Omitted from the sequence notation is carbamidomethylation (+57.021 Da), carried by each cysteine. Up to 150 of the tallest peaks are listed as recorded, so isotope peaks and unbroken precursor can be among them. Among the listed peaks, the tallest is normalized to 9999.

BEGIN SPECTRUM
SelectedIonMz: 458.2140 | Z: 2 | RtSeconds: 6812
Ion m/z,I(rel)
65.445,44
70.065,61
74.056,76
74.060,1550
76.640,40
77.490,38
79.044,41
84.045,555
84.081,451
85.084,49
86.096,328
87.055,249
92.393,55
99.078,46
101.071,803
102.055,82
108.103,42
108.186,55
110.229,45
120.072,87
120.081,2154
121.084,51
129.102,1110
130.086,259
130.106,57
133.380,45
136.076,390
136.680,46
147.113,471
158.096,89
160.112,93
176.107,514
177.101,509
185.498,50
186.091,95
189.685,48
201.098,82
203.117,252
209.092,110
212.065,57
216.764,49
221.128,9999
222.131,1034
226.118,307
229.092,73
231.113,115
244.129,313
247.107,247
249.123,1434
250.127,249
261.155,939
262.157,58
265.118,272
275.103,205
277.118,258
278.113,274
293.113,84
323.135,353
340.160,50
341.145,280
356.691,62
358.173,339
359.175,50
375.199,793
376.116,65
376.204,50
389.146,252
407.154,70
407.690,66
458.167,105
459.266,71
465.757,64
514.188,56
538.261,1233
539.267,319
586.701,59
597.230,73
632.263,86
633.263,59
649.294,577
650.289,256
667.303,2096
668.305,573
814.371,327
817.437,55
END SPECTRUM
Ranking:
1. TFEYNNK, confident
Calculated monoisotopic mass: 914.4134 Da; Precursor error: +0.1 ppm; Cleavages seen: 6 of 6; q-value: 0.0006; Neutral mass: 914.413 Da
What each peak is: 74.060 [a1]; 84.045 [immonium E-18]; 84.081 [immonium K-17]; 85.084 [immonium K-17 13C]; 87.055 [immonium N]; 102.055 [immonium E]; 120.081 [immonium F]; 121.084 [immonium F 13C]; 129.102 [y1-18]; 130.086 [y1-17]; 130.106 [y1-18 13C]; 136.076 [immonium Y]; 147.113 [y1]; 201.098 [internal-NN-28]; 221.128 [a2]; 222.131 [a2 13C]; 229.092 [internal-NN]; 231.113 [b2-18]; 244.129 [y2-17]; 249.123 [b2]; 250.127 [b2 13C]; 261.155 [y2]; 262.157 [y2 13C]; 265.118 [internal-EY-28]; 275.103 [internal-EY-18]; 277.118 [internal-FE]; 278.113 [internal-YN]; 293.113 [internal-EY]; 358.173 [y3-17]; 359.175 [y3-17 13C]; 375.199 [y3]; 376.204 [y3 13C]; 389.146 [internal-EYN-18]; 407.154 [internal-EYN]; 407.690 [y6^2+]; 538.261 [y4]; 539.267 [y4 13C]; 649.294 [y5-18]; 667.303 [y5]; 668.305 [y5 13C]; 814.371 [y6]

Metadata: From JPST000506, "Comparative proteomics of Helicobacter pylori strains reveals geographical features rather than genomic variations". Recorded for this sample: organism: Helicobacter pylori. Digestion protease: trypsin.